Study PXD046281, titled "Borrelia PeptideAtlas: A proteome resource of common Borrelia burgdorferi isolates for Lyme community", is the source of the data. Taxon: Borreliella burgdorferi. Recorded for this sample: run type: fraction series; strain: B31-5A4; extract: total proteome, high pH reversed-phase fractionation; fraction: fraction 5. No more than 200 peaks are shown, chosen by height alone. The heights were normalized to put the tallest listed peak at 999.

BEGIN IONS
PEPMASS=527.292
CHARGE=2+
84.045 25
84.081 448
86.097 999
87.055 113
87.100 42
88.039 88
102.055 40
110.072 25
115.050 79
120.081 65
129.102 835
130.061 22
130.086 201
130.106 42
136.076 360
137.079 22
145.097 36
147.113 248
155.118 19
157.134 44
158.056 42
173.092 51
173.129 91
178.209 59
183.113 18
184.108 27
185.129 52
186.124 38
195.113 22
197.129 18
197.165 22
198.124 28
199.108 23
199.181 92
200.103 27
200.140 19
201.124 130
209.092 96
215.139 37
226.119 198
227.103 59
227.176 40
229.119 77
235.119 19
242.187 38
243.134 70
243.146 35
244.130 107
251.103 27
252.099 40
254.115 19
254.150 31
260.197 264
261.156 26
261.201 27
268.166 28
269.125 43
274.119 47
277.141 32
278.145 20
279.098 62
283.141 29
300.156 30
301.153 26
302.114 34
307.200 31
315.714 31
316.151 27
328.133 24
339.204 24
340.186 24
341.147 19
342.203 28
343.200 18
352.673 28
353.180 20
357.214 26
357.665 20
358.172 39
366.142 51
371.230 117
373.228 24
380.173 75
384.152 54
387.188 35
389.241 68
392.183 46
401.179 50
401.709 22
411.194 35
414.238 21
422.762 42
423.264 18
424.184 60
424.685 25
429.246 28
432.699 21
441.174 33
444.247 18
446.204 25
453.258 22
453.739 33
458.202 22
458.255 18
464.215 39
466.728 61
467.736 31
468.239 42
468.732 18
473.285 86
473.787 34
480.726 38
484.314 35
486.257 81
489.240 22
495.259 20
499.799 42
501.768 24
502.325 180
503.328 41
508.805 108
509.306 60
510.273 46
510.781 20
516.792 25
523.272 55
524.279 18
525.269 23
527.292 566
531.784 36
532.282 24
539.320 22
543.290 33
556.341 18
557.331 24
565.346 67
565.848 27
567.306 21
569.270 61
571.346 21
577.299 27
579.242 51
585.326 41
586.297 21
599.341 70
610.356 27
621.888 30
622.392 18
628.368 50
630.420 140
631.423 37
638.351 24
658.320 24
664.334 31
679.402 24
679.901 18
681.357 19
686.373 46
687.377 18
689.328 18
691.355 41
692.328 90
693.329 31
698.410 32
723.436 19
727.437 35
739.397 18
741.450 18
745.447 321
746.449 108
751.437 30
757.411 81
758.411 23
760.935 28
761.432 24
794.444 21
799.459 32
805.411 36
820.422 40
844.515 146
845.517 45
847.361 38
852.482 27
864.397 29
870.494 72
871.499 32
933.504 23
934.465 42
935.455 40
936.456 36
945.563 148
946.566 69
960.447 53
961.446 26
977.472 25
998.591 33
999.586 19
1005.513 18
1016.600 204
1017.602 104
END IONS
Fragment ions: 147.113 is y1+, 260.197 is y2+, 502.325 is y4+, 371.230 is b3+, 129.102 is y1-H2O+, 130.086 is y1-NH3+, 242.187 is y2-H2O+, 357.214 is y3-NH3+, 414.238 is y7-H3PO4++, 527.292 is precursor++, 84.045 is E-H2O immonium, 84.081 is K-NH3 immonium, 86.097 is L/I immonium, 87.055 is N immonium, 102.055 is E immonium, 87.100 is L/I immonium isotope, 130.106 is y1-H2O+ isotope, 261.201 is y2+ isotope, 503.328 is y4+ isotope
Likeliest peptide: KELT[Phospho]KNLK (prob. 98%)
Elemental formula: C43H81N12O16P; Calculated mass: 1052.5631 Da; Observed mass: 1052.569 Da